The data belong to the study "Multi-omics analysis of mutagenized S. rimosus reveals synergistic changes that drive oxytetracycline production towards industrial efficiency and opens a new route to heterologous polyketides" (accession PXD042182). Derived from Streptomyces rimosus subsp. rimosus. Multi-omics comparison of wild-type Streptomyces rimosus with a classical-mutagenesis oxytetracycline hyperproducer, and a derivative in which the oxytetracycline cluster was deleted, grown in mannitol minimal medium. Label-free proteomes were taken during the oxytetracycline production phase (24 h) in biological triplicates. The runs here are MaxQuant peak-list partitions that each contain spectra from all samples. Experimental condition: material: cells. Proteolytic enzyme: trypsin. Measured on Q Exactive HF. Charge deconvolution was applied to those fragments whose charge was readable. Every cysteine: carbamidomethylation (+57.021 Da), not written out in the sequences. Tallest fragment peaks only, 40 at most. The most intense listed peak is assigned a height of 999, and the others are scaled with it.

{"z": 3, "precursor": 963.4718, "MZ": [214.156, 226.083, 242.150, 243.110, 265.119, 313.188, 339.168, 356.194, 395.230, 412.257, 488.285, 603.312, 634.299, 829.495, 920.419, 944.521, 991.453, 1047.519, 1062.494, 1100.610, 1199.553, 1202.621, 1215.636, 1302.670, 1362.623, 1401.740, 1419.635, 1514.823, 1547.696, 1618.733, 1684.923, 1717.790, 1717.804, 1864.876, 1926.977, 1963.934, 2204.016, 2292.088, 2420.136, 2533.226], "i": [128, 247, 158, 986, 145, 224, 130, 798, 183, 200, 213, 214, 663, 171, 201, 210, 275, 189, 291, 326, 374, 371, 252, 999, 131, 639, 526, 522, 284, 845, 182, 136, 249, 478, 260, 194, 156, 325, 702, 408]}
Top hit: NQLLGAAQEVFVAQGYHAAAMDDIAER (confident)
Modifications: none; Chemical formula: C125H194N36O41S; Calculated mass: 2887.3923 Da; Precursor mass error: +0.4 ppm; Share of listed intensity explained: 62%; Cleavages seen: 17 of 26; Protein match: HTH-type transcriptional regulator TtgW (ttgW3, A0ABY3YYS6); Taxon: Streptomyces rimosus; Order taken from the database: N1-Q2, G5-A6, A7-E9, A20-D22, I24-R27
Labelled peaks: 214.16 [QL-CO internal] | 226.08 [b2-NH3] | 242.15 [QL internal] | 243.11 [b2] | 313.19 [LGAA internal] | 339.17 [b3-NH3] | 356.19 [b3] | 412.26 [QLLG internal] | 488.29 [y4] | 603.31 [y5] | 920.42 [y8] | 991.45 [y9] | 1062.49 [y10] | 1199.55 [y11] | 1362.62 [y12] | 1419.64 [y13] | 1547.70 [y14] | 1618.73 [y15] | 1717.79 [y16] | 1864.88 [y17] | 1963.93 [y18] | 2204.02 [y20-NH3] | 2292.09 [y21] | 2420.14 [y23] | 2533.23 [y24]